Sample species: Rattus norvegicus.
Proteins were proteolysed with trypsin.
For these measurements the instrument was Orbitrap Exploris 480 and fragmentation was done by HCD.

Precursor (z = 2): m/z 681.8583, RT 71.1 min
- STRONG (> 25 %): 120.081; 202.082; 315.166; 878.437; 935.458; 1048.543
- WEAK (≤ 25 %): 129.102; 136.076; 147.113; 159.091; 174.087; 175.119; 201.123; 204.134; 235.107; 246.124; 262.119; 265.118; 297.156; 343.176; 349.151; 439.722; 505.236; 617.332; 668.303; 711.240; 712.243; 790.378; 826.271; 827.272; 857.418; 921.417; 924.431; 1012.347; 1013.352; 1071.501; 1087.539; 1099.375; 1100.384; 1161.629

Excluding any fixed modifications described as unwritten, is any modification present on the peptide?
No.

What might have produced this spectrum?
NSILGPLYSQDR
Estimated confidence: very high, 99%

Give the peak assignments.
y8	935.46
y9	1048.54
b3	315.17
y7	878.44
b2	202.08
b3-H2O	297.16
y1	175.12
immonium Y	136.08
y5	668.30
internal SI	201.12
a2	174.09
y10	1161.63
y4	505.24
y7++	439.72

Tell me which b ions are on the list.
b2 and b3.

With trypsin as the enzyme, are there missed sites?
Missed sites: 0.

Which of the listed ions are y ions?
y1, y4, y5, y7, y8, y9 and y10.